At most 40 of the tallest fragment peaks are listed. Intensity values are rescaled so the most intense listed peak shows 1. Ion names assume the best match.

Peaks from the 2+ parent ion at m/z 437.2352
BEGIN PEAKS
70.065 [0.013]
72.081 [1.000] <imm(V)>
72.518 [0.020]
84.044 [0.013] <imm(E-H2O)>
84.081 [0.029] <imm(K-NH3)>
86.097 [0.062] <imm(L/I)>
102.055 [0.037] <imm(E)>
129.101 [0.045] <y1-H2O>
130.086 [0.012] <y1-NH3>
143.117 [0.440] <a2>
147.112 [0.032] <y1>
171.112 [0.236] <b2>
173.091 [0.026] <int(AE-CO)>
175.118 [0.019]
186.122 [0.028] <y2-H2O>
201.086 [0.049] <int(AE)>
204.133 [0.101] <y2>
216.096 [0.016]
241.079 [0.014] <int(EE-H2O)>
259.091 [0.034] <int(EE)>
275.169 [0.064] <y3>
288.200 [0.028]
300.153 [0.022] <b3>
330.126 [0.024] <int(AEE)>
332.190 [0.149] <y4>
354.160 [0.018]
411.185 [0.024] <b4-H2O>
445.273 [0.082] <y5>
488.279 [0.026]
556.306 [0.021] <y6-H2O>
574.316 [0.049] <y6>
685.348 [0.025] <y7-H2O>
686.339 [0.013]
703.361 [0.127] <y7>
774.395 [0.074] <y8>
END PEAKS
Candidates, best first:
#1 VAEELGAGK, probability 99%
Share of listed intensity explained: 95%
Cleavages seen: 8 of 8
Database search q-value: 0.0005
Protein's organism: Nitrospira moscoviensis
Neutral mass: 872.456 Da
Residues the ladder does not order: none

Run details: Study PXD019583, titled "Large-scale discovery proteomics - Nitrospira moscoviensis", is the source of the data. This one is from Nitrospira moscoviensis. The sample: run type: fraction series; strain: M-1; genome: NZ_CP011801.1; material: cells; medium: NOB mineral salts medium with nitrite; setting: membrane bioreactor, steady state; extract: soluble protein fraction, high pH reversed-phase fractionated; fraction: high pH fraction 1. Protease for the digest: trypsin. Instrument used: Q Exactive.